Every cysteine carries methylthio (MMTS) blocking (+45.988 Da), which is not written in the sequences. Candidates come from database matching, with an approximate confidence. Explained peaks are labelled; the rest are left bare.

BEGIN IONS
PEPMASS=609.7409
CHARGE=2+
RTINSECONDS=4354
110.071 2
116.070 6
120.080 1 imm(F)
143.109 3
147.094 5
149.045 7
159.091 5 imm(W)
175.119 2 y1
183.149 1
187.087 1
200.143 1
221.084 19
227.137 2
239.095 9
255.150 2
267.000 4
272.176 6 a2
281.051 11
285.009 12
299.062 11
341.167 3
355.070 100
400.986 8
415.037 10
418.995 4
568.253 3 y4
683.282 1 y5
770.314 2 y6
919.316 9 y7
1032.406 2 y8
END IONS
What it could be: {"WICSN(+0.98)DMFR": "good, 90%"}
Formula: C52H75N13O15S3; Calculated monoisotopic mass: 1217.4668 Da; Error: +0.4 ppm; Cleavages seen: 6 of 8; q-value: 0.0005; Precursor neutral mass: 1217.467 Da

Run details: Species of origin: Acipenser baerii. Cleavage enzyme: trypsin. Recorded on Orbitrap Exploris 480.